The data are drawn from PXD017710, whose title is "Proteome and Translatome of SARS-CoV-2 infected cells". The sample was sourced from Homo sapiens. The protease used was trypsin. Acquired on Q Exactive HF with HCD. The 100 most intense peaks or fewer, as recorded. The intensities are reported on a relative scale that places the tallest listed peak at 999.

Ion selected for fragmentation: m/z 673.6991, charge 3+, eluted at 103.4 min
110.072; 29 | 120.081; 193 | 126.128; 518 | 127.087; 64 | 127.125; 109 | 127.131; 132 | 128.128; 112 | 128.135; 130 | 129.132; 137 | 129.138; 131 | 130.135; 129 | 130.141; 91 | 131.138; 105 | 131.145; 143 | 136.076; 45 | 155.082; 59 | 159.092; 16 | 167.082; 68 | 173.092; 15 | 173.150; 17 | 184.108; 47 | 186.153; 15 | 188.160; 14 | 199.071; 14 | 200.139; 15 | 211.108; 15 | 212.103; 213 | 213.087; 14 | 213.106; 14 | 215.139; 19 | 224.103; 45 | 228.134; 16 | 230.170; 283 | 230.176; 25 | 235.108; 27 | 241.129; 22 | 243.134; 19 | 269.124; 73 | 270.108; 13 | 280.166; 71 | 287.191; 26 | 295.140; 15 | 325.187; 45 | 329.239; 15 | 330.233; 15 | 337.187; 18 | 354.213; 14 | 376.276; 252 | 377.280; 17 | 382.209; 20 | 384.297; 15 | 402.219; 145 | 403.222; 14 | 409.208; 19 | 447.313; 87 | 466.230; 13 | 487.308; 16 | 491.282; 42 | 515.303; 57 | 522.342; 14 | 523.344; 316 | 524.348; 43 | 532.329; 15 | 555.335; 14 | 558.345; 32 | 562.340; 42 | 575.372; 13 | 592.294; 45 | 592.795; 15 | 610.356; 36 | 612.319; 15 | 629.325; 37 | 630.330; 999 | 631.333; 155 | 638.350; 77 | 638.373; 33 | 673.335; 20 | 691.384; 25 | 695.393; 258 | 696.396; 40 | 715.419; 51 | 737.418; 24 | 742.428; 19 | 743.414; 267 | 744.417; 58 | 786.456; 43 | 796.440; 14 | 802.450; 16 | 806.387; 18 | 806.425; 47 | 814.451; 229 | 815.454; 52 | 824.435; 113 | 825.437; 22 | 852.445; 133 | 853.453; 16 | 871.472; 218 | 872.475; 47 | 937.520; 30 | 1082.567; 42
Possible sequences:
- (tmt)-GDLDIAGPNLEGDFK(tmt) - firm, 99%
Calculated monoisotopic mass: 2018.0726 Da | Precursor mass error: +1.4 ppm | Bonds covered: 13 of 14 | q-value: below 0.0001 | From protein: Neuroblast differentiation-associated protein AHNAK (AHNAK, Q09666) | Protein positions: 3431-3445 | Order not fixed by the main ion series: P8-N9
Ions assigned:
y1 376.276
y2 523.344
y3 638.373
y4 695.393
y5 824.435
y6 937.520
b1 287.191
b2 402.219
b3 515.303
b4 630.330
b5 743.414
b6 814.451
b7 871.472
b9 1082.567
y5-H2O 806.425
b4-H2O 612.319
b6-H2O 796.440
a3 487.308
a5 715.419
a6 786.456
int. GP-CO 127.087
int. GP 155.082
int. PN-CO 184.108
int. NL-CO 200.139
int. PN 212.103
int. LE-CO 215.139
int. NL 228.134
int. LE 243.134
int. GPN 269.124
int. PNL 325.187
int. GPNL 382.209
imm(F) 120.081
tag ion 230.170
reporter ion 126.128
reporter ion 127.125
reporter ion 127.131
reporter ion 128.128
reporter ion 128.135
reporter ion 129.132
reporter ion 129.138
reporter ion 130.135
reporter ion 130.141
reporter ion 131.138
reporter ion 131.145
int. PN+i 213.106
y1+i 377.280
b2+i 403.222
y2+i 524.348
b4+i 631.333
y4+i 696.396
b5+i 744.417
b6+i 815.454
y5+i 825.437
b7+i 872.475
Looks chimeric with: (tmt)-GFGFVDFNSEEDAK(tmt)/3 at m/z 674.01, with y2 447.313, b3 491.282, y3 562.340, b4 638.350, y4 691.384, b5 737.418, b6 852.445